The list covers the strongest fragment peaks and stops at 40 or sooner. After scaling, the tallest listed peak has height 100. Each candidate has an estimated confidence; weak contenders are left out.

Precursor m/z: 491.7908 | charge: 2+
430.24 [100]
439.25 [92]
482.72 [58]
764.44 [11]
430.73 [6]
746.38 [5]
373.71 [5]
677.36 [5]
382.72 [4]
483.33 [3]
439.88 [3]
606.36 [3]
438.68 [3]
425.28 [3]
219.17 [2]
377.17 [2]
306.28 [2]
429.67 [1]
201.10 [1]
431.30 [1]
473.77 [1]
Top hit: [TMTpro]-STIASLS (confidence 98%)
Chemical formula: C36[13C]7H76N8[15N]2O15 | Monoisotopic mass: 981.5667 Da | Matched intensity: 28% | Bonds covered: 3 of 6 | Protein: Phosphate-binding protein (KY5_3809, A0A291QBG6) | Protein positions: 368-374 | Precursor neutral mass: 981.567 Da
Assignments: {"201.10": "y2-H2O", "219.17": "y2", "482.72": "p-H2O(2+)", "606.36": "b3", "677.36": "b4", "746.38": "b5-H2O", "764.44": "b5"}

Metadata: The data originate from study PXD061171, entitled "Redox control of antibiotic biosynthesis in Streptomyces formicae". Sample from Streptomyces formicae. Sample conditions: material: whole-cell biomass; medium: SFM agar; time: 5 days growth. Peptides were generated by digestion with trypsin. The fragmentation method was CID, and the measurements were made on Orbitrap Eclipse. Expect fragment mass errors of up to 0.5 m/z.